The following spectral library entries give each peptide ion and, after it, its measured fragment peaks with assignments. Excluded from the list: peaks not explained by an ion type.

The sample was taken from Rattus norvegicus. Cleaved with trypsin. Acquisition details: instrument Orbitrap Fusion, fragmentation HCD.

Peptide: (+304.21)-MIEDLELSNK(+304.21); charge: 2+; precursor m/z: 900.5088
305.215 100 tag ion
436.255 42 b1
451.320 98 y1
549.338 23 b2
565.364 12 y2
652.395 29 y3
678.379 17 b3
765.479 19 y4
793.408 37 b4
906.492 20 b5
1007.602 14 y6
1035.535 36 b6
1122.640 11 y7
1251.680 10 y8
Estimated probability: 0.99

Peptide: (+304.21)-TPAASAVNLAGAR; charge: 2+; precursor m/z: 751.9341
158.092 6 y1-NH3
175.119 21 y1
240.134 7 internal-PAA
286.151 5 y3-NH3
303.177 5 y3
305.214 22 tag ion
327.166 6 internal-PAAS
357.188 4 y4-NH3
374.215 8 y4
378.267 27 a1
398.203 8 internal-PAASA
406.262 81 b1
487.299 5 y5
497.272 5 internal-PAASAV
574.352 9 b3
584.316 7 y6-NH3
601.342 4 y6
645.389 7 b4
700.410 4 y7
714.411 4 b5-H2O
732.421 5 b5
742.930 6 prec-H2O++
771.447 6 y8
803.458 10 b6
858.479 9 y9
902.527 5 b7
929.516 12 y10
1000.554 6 y11
1016.571 6 b8
1079.598 4 y12-H2O
1080.580 5 y12-NH3
1097.606 100 y12
Estimated probability: 0.99